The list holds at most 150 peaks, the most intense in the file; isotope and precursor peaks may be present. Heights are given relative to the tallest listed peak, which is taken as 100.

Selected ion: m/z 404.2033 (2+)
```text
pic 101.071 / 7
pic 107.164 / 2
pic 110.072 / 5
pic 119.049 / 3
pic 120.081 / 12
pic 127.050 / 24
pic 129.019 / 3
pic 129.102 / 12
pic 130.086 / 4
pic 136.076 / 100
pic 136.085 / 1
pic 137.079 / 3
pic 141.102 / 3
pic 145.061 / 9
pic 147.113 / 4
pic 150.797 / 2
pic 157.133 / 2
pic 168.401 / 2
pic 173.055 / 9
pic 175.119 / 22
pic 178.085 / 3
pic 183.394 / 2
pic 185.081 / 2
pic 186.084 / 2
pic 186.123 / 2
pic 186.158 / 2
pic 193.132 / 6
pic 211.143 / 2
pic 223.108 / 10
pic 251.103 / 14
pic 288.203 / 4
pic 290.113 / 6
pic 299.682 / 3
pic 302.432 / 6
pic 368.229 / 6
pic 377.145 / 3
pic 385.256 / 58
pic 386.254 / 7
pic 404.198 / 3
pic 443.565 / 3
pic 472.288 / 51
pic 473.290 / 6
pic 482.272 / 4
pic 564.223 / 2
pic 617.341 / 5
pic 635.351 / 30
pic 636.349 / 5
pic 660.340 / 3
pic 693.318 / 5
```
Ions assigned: 136.076 -> imm. Y | 137.079 -> imm. Y 13C | 145.061 -> a2 | 173.055 -> b2 | 175.119 -> y1 | 211.143 -> int PL | 223.108 -> int YS-CO | 251.103 -> int YS | 288.203 -> y2 | 368.229 -> y3-NH3 | 385.256 -> y3 | 472.288 -> y4 | 473.290 -> y4 13C | 617.341 -> y5-H2O | 635.351 -> y5 | 636.349 -> y5 13C
Match: GDYSPLR - 0.99
Modifications: none | Formula: C35H54N10O12 | Calculated mass: 806.3923 Da | Backbone bonds with an ion: 5 of 6 | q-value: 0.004 | Source protein: Complement factor H (CFH, P08603) | Residues: 275-281

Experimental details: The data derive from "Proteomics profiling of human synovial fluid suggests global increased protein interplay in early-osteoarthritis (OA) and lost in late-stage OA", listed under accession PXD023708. The sample was prepared from Homo sapiens. Peptides were produced with trypsin as the protease. Instrument = Q Exactive HF-X; fragmentation = HCD.